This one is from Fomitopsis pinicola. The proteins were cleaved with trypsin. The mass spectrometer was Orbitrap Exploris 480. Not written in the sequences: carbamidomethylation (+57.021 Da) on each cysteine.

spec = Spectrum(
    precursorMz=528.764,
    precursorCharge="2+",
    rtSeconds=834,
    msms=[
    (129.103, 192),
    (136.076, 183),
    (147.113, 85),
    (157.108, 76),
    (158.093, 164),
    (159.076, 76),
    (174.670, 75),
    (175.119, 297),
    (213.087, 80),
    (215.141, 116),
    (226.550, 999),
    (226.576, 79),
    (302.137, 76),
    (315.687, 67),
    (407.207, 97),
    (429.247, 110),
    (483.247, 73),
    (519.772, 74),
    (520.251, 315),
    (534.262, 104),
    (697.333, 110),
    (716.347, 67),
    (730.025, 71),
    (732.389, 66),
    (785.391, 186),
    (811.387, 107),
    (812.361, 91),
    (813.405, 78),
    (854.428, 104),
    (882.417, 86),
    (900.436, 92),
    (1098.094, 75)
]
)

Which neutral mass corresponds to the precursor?
The calculation (m/z − 1.00728) × 2 returns 1055.513 Da.

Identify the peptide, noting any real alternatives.
RDVYYNAR
How sure: 99%
Competing matches: none in contention

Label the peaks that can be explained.
imm. Y = 136.076, y1-H2O = 157.108, y1-NH3 = 158.093, y1 = 175.119, prec-NH3^2 = 520.251, b4 = 534.262, b5 = 697.333, y6 = 785.391, b6 = 811.387, b7 = 882.417, y7 = 900.436

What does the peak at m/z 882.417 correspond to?
The peak at m/z 882.417 comes from b7, that is, the first 7 residues (RDVYYNA), charge 1+.

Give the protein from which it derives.
Oxaloacetate acetylhydrolase (FOMPIDRAFT_1049706, S8FQ07, Fomitopsis schrenkii), residues 43 to 50.

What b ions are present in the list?
b4, b5, b6 and b7.